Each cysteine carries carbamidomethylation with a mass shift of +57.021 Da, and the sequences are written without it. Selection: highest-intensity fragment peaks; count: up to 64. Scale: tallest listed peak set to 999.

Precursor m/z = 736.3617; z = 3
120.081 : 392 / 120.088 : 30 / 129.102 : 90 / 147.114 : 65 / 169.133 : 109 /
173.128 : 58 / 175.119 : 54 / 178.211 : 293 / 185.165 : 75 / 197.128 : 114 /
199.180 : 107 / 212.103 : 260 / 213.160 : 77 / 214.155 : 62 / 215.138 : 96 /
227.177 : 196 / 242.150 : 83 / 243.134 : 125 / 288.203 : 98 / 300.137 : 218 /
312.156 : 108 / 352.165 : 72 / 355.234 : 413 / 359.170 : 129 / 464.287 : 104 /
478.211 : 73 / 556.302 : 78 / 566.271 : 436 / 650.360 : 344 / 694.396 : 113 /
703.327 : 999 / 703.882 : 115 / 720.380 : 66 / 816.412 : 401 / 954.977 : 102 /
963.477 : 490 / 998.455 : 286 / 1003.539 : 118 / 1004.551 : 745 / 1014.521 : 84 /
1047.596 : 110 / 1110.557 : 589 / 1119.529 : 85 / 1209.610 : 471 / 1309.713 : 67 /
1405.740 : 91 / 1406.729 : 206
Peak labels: 175.119 (y1 +R); 566.271 (y5); 703.327 (y6 +H); 352.165 (y6(2+)); 816.412 (y7 +I); 963.477 (y8 +F); 1110.557 (y9 +F); 1209.610 (y10 +V); 1405.740 (y12 +PV); 300.137 (b3 +MPA); 998.455 (b10); 169.133 (internal PV-CO); 197.128 (internal PV); 120.081 (immonium F)
Possible peptides:
#1 MPATEQGSPVVFFIHGGNYR (90%)
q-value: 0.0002
Residues whose order the peaks leave open: M1-A3, T4-S8, P9-V10, G16-Y19

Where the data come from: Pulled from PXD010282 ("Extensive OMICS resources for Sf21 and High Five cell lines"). The study covers Spodoptera frugiperda and Trichoplusia ni. Protease for the digest: trypsin. These are deconvoluted peaks, so an ion of higher charge, the precursor included, can appear at its 1+ m/z.